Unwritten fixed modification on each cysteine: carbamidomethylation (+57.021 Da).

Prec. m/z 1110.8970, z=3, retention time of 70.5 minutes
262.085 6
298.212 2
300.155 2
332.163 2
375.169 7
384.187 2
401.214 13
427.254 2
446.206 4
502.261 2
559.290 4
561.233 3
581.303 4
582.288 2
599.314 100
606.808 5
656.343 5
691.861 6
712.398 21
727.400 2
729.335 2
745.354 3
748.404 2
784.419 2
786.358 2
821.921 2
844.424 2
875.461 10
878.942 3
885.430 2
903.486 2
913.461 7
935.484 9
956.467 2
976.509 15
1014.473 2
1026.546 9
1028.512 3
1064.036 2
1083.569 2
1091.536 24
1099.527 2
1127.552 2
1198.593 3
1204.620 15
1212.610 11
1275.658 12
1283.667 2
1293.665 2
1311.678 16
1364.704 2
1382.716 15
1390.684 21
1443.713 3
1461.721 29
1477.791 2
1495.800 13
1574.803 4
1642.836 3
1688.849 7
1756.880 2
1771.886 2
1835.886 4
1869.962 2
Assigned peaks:
| m/z | ion |
|---|---|
| 401.214 | y3 +PER |
| 502.261 | y4 +T |
| 712.398 | y6 +IP |
| 875.461 | y7 +Y |
| 976.509 | y8 +T |
| 1091.536 | y9 +D |
| 1204.620 | y10 +L |
| 1275.658 | y11 +A |
| 1390.684 | y12 +D |
| 1461.721 | y13 +A |
| 1574.803 | y14 +L |
| 1688.849 | y15 +N |
| 1835.886 | y16 +M(ox) |
| 298.212 | b3 +LAL |
| 427.254 | b4 +E |
| 727.400 | b7 +GDK |
| 784.419 | b8 +G |
| 913.461 | b9 +E |
| 1026.546 | b10 +L |
| 1083.569 | b11 +G |
| 1212.610 | b12 +E |
| 606.808 | b12^2+ |
| 1311.678 | b13 +V |
| 656.343 | b13^2+ |
| 1382.716 | b14 +A |
| 691.861 | b14^2+ |
| 1495.800 | b15 +I |
| 748.404 | b15^2+ |
| 1642.836 | b16 +M(ox) |
| 821.921 | b16^2+ |
| 1756.880 | b17 +N |
| 878.942 | b17^2+ |
| 1869.962 | b18 +L |
| 935.484 | b18^2+ |
| 1028.512 | b20^2+ +AD |
| 1064.036 | b21^2+ +A |
| 384.187 | y3-17 |
| 582.288 | y5-17 |
| 1443.713 | y13-18 |
| 1771.886 | y16-64 |
| 1293.665 | b13-18 |
| 1364.704 | b14-18 |
| 1477.791 | b15-18 |
| 262.085 | internal-M(ox)N |
| 300.155 | internal-LEG |
| 332.163 | internal-AIM(ox) |
| 375.169 | internal-IM(ox)N |
| 446.206 | internal-AIM(ox)N |
Leading candidate: LALEGDKGELGEVAIM(ox)NLADALDTYIPTPER - almost certain
Elemental formula: C145H236N36O51S | Error: -0.3 ppm | Matched intensity: 71% | Backbone bonds with an ion: 23 of 30 | Protein match: Elongation factor Tu (tuf1, Q0K5Z9) | Location: 177-207 | Precursor neutral mass: 3329.669 Da | Residues whose order the peaks leave open: L1-L3, G5-K7, I26-P27, P29-R31

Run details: This sample is of Cupriavidus necator H16 origin. Sample conditions: strain: H16 (DSM 428); genome: GCA_000009285.2; material: whole cells; setting: chemostat steady state; medium: minimal medium, ammonium limitation (fructose carbon source); dilution rate: 0.20 per hour. Enzyme: trypsin. Spectra from Q Exactive HF, fragmentation method HCD.